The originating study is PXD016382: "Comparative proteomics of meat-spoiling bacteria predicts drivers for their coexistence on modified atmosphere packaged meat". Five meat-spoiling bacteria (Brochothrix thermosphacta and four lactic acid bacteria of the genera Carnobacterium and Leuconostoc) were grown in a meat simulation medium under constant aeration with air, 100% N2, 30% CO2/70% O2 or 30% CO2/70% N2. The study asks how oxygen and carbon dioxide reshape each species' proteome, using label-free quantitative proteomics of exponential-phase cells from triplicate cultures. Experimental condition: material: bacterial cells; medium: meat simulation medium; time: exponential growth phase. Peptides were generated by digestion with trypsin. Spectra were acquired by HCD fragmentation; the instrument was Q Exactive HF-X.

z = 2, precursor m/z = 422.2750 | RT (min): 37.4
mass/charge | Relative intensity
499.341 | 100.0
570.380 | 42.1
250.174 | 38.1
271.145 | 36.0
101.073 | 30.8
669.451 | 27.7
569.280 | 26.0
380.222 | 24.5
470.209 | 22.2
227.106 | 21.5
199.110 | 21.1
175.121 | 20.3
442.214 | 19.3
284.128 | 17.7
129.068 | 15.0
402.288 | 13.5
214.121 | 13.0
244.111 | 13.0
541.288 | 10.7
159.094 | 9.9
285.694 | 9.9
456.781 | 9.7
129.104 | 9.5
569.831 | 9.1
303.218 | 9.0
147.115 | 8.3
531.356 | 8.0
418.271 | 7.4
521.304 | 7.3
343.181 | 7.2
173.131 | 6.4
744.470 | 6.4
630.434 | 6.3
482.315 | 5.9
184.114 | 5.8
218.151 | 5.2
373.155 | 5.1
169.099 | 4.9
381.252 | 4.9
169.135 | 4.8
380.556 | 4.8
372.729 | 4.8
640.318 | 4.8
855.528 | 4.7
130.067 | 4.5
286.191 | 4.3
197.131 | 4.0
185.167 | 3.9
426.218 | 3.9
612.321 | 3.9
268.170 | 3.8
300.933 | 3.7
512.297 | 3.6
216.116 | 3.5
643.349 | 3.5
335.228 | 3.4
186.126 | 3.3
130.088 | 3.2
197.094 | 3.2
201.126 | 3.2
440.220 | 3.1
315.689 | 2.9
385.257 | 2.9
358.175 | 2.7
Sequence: VNVITVAK
P(correct): 0.90
Calculated monoisotopic mass: 842.5226 Da | Matched intensity: 9% | Backbone bonds with an ion: 6 of 7 | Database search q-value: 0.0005
Fragment ions: 147.115 y1, 218.151 y2, 418.271 y4, 531.356 y5, 744.470 y7, 214.121 b2, 129.104 y1-H2O, 130.088 y1-NH3, 201.126 y2-NH3, 197.094 b2-NH3, 186.126 a2
Probably co-isolated: GAPEGWVAPVKR, charge 3, m/z 422.91; its peaks: 129.068 b2, 175.121 y1, 303.218 y2, 402.288 y3, 499.341 y4, 570.380 y5, 669.451 y6, 855.528 y7